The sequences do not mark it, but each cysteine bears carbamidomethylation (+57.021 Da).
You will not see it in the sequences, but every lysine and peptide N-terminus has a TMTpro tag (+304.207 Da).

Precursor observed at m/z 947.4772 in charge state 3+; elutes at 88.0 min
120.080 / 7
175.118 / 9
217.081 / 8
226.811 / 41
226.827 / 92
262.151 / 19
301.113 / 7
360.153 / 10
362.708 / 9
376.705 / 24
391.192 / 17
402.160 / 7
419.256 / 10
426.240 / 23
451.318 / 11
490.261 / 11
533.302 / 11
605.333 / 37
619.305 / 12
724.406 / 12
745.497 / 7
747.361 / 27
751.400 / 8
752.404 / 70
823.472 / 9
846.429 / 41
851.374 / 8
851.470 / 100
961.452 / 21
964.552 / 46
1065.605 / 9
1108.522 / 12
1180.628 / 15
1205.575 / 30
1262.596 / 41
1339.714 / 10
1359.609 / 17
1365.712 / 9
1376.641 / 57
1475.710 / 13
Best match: NWFVLTDGQVNGPFDVQEVESR
Estimated probability: 99%
Could also be: n/a
Modified residues: only the fixed ones | Molecular formula: C121[13C]7H191N31[15N]2O40 | Calculated monoisotopic mass: 2839.4102 Da | Error: -0.1 ppm | Matched intensity: 74% | Backbone bonds with an ion: 20 of 21 | Source protein: PilZ domain-containing protein (Bd1996, Q6MLL2) | Residues whose order the peaks leave open: G8-Q9
What each peak is: {"y1": 175.12, "y2": 262.15, "y3": 391.19, "y4": 490.26, "y5": 619.31, "y6": 747.36, "y7": 846.43, "y8": 961.45, "y9": 1108.52, "y10": 1205.58, "y11": 1262.60, "y12": 1376.64, "y13": 1475.71, "b1": 419.26, "b2": 605.33, "b3": 752.40, "b4": 851.47, "b5": 964.55, "b6": 1065.61, "b7": 1180.63, "b9": 1365.71, "y12-NH3": 1359.61, "a3": 724.41, "a4": 823.47, "internal-TD": 217.08, "internal-DGQ": 301.11, "internal-PFD": 360.15, "internal-TDGQ": 402.16, "Imm-F": 120.08}

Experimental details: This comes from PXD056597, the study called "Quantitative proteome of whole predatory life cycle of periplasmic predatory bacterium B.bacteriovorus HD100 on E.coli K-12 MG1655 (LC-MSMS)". In terms of species, the sample is from Bdellovibrio bacteriovorus HD100. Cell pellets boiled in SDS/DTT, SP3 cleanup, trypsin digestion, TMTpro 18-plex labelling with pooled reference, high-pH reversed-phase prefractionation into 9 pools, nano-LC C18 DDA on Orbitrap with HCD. The peptides come from proteins digested with trypsin. Measured on Orbitrap Fusion Lumos.